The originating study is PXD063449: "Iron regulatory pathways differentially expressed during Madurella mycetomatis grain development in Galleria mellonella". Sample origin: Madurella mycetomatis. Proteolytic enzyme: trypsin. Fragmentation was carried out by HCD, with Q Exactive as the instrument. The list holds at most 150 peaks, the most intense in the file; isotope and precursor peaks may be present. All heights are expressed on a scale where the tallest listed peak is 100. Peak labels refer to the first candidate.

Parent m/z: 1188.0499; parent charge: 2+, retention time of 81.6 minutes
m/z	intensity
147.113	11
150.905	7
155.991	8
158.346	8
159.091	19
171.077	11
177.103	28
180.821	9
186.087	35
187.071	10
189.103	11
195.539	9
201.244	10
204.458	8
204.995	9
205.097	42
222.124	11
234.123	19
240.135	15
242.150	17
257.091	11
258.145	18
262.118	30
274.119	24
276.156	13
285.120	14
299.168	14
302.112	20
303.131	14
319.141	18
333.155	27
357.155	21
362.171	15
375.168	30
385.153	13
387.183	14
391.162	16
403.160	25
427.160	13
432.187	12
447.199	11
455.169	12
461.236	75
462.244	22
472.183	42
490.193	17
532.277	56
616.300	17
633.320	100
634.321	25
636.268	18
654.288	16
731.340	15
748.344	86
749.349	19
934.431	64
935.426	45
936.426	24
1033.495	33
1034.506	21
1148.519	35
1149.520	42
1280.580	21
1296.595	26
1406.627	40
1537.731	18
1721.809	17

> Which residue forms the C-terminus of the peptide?
K, that is, lysine.

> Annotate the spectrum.
y_1 (147.113), immonium W (159.091), a_2 (177.103), internal GQ (186.087), b_2 (205.097), internal NF-CO (234.123), internal QI (242.150), y_2-H2O (258.145), internal NF (262.118), b_3-H2O (274.119), y_2 (276.156), internal STN-H2O (285.120), internal WD (302.112), internal STN (303.131), internal NFG (319.141), internal FGQ (333.155), internal FDV (362.171), b_4-H2O (375.168), internal WDT-H2O (385.153), y_3-NH3 (387.183), internal QFD (391.162), internal WDT (403.160), internal NFGQ (447.199), y_4 (461.236), y_4 isotope (462.244), b_5-NH3 (490.193), y_5 (532.277), y_6-NH3 (616.300), y_6 (633.320), y_6 isotope (634.321), b_6 (654.288), y_7 (748.344), y_7 isotope (749.349), y_8 (934.431), y_8 isotope (935.426), y_8 2nd isotope (936.426), y_9 (1033.495), y_9 isotope (1034.506), y_10 (1148.519), y_10 isotope (1149.520), y_12-NH3 (1406.627), y_15 (1721.809)

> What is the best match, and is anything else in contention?
GFSTNFGQIQFDVWDTAGQEK (prob. 99%)

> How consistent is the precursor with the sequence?
The calculated value is m/z 1188.0506, and the resulting error is -0.6 ppm.

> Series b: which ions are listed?
b2 and b6.

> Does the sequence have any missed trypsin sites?
Zero missed sites.